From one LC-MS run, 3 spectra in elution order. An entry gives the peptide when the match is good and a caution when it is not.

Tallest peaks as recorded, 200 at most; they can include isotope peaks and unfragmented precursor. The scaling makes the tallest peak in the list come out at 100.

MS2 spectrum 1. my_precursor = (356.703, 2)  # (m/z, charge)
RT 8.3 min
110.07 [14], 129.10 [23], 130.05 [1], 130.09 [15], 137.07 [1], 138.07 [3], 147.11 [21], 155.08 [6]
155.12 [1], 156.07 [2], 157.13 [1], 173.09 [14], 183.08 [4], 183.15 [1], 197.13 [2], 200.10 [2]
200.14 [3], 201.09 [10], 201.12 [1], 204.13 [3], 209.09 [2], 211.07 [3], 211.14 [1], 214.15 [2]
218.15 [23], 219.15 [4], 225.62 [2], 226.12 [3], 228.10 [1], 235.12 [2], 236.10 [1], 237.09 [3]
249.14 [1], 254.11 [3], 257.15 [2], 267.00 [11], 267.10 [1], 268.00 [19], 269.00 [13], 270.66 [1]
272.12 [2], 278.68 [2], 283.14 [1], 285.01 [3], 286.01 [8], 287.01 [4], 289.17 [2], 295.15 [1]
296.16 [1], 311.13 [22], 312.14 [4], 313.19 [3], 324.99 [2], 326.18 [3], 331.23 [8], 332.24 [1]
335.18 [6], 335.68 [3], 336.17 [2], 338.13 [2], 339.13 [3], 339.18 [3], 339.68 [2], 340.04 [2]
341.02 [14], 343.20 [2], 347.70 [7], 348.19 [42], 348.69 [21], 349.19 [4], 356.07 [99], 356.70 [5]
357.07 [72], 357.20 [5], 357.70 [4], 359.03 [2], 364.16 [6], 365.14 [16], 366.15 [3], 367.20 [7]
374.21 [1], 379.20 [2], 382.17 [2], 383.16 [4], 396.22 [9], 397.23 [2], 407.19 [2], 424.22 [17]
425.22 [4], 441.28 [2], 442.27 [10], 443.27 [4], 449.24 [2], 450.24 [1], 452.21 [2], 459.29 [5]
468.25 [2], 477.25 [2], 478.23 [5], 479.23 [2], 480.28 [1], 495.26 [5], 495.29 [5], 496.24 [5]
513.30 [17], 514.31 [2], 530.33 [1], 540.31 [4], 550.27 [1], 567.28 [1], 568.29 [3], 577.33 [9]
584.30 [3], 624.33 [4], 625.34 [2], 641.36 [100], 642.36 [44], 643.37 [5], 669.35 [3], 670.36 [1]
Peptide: AE[-18.0106]AQIAK (high, 90%)
PTMs: dehydration on E2 | Explained intensity: 53% | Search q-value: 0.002
Fragment matches:
129.10	y1-H2O+
130.09	y1-NH3+
147.11	y1+
155.08	a2+
183.08	b2+
200.10	internal-AQ
200.14	y2-H2O+
201.12	y2-NH3+
218.15	y2+
219.15	y2+ 13C
226.12	a3+
236.10	b3-H2O+
254.11	b3+
257.15	y5-NH3++
311.13	internal-E[-18.0106]AQ
312.14	internal-E[-18.0106]AQ 13C
313.19	internal-AQI
331.23	y3+
332.24	y3+ 13C
347.70	p-H2O++
348.19	p-NH3++
348.69	p-NH3++ 13C
349.19	p-NH3++ 13C2
356.70	p++
364.16	b4-H2O+
365.14	b4-NH3+
366.15	b4-NH3+ 13C
382.17	b4+
424.22	internal-E[-18.0106]AQI
425.22	internal-E[-18.0106]AQI 13C
441.28	y4-H2O+
442.27	y4-NH3+
443.27	y4-NH3+ 13C
459.29	y4+
477.25	b5-H2O+
478.23	b5-NH3+
479.23	b5-NH3+ 13C
495.26	b5+
513.30	y5-NH3+
514.31	y5-NH3+ 13C
530.33	y5+
624.33	y6-NH3+
625.34	y6-NH3+ 13C
641.36	y6+
642.36	y6+ 13C
643.37	y6+ 13C2

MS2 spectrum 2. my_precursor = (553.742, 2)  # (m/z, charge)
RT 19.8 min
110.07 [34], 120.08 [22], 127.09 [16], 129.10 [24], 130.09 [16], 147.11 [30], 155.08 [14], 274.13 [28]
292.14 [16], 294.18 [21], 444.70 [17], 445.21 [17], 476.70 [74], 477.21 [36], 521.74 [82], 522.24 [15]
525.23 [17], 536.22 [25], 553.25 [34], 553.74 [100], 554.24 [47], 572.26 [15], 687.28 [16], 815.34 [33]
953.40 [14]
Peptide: GPHQDM[+15.9949]MFK (low, 55%); else GPHQDMM[+15.9949]FK (low, 40%)
These differ only in where the modification sits.
Fragment matches for the first candidate:
110.07	imm. H
120.08	imm. F
127.09	a2+
129.10	y1-H2O+
130.09	y1-NH3+
147.11	y1+
155.08	b2+
274.13	b3-H2O+
292.14	b3+
294.18	y2+
444.70	y7-CH4SO++
445.21	y7-CH4SO++ 13C
476.70	y7++
477.21	y7++ 13C
521.74	p-CH4SO++
522.24	p-CH4SO++ 13C
525.23	y8++
553.74	p++
554.24	y4-H2O+
572.26	y4+
687.28	y5+
815.34	y6+

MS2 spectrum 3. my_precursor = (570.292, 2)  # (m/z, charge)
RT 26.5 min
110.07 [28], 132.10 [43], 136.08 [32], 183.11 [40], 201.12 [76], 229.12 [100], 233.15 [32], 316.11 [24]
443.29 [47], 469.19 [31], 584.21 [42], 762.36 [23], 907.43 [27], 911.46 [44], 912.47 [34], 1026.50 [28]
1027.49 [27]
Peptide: LDEAMHPLTL (very high, 99%)
PTMs: none | Explained intensity: 80% | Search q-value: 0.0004
Fragment matches:
110.07	imm. H
132.10	y1+
201.12	a2+
229.12	b2+
233.15	y2+
316.11	internal-DEA
443.29	y4+
469.19	internal-EAMH
907.43	b8+
911.46	y8+
912.47	y8+ 13C
1026.50	y9+
1027.49	y9+ 13C

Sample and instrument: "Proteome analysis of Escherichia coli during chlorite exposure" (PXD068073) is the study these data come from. Sample source (organism): Escherichia coli. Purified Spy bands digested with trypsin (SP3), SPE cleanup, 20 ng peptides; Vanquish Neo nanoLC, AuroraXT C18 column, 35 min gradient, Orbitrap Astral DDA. The peptides come from proteins digested with trypsin. The mass spectrometer was Orbitrap Astral.